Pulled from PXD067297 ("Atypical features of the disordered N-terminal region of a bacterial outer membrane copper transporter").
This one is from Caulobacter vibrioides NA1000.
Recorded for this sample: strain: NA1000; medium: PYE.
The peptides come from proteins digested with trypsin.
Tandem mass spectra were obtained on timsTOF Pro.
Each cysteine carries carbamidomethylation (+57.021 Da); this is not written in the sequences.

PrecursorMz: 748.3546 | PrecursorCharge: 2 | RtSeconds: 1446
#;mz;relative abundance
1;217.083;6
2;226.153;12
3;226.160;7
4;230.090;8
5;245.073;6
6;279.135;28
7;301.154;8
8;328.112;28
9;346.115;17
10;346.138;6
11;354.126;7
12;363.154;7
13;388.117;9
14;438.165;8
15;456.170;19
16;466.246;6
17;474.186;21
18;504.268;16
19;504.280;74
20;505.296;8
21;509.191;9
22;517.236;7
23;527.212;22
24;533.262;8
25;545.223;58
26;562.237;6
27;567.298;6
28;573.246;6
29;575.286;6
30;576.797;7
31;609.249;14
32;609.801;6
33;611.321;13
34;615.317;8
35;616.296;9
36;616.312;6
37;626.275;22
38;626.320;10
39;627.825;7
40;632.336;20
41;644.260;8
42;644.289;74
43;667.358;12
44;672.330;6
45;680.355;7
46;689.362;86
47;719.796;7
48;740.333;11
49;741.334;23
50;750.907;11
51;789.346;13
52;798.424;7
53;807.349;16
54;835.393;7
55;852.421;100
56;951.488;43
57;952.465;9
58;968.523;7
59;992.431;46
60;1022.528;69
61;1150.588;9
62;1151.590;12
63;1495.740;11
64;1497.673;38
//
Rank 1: DETQAVYGQPKPY
Confidence: 0.99
Alternatives: n/a
Modified residues: none
Monoisotopic mass: 1494.6991 Da
Precursor error: -3.0 ppm
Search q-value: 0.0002
Organism: Caulobacter vibrioides
Order not shown by the fragments: D1-E2, P10-K11, P12-Y13
Fragment ions: y7 852.421; y6 689.362; y4 504.280; b6 644.289; y9 1022.528; b5 545.223; b9 992.431; y8 951.488; y2 279.135; b3-H2O 328.112; b6-H2O 626.275; b5-H2O 527.212; b4 474.186; y5 632.336; b4-H2O 456.170; b7 807.349; b7-H2O 789.346; y10 isotope 1151.590; int PK 226.153; y11^2 626.320; y10 1150.588; a6 616.296; y5-NH3 615.317; y7-NH3 835.393; a2 217.083; y6-NH3 672.330; b2 245.073